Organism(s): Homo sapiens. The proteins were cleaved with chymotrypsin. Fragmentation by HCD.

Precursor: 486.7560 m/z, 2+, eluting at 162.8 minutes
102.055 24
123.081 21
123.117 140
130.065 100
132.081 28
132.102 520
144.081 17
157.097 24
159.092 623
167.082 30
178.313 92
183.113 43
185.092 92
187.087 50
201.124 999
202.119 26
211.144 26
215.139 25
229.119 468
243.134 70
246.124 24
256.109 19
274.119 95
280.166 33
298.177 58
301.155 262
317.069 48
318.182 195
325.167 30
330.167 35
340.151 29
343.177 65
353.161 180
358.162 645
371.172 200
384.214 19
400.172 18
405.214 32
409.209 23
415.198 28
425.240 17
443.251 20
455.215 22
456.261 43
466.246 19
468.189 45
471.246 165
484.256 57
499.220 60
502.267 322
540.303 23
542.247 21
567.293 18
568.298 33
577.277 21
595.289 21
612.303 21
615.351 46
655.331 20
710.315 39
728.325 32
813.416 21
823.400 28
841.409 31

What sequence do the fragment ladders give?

The 2+ precursor at m/z 486.7560 corresponds to a neutral mass of 971.497 Da.

With water plus a proton (19.018) as the starting point, the y ladder from the C-terminus reads:
y1 132.102: +113.084 = L/I
y2 318.182: +186.080 = W
y3 405.214: +87.032 = S
y4 502.267: +97.053 = P
y5 615.351: +113.084 = L/I
Beyond the last y ion, up to the whole peptide (MH+): 357.15 = a gap of unknown composition

b series, N-terminal end first, starting from the mass of a proton (1.007):
b2 229.119: +228.112 = possibly D + L/I, or E + V, or M + P (order not shown)
b3 358.162: +129.043 = E
b4 471.246: +113.084 = L/I
b5 568.298: +97.052 = P
b6 655.331: +87.033 = S
b7 841.409: +186.078 = W
Final b -> MH+ less water: 113.09 = L/I

What the steps support is <gap 228.112>ELPSWL; they leave the rest open. Each L may be isoleucine.

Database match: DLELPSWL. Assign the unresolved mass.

DL weighs 228.111, for the gap of 228.112.
Its calculated mass is 971.496 Da, and the precursor gives 971.497.

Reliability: 99%
Annotated peaks:
201.124  a2
358.162  b3
159.092  Imm-W
132.102  y1
229.119  b2
502.267  y4
371.172  int. PSW
318.182  y2
353.161  int. PSW-H2O
471.246  b4
274.119  int. SW
185.092  int. PS
243.134  int. LE
298.177  int. LPS
484.256  y4-H2O
615.351  y5
330.167  a3
568.298  b5
280.166  int. LPS-H2O
405.214  y3
841.409  b7
167.082  int. PS-H2O
340.151  b3-H2O
823.400  b7-H2O
211.144  int. LP
215.139  int. LE-CO
246.124  int. SW-CO
102.055  Imm-E
157.097  int. PS-CO
540.303  a5
813.416  a7
655.331  b6
443.251  a4
256.109  int. SW-H2O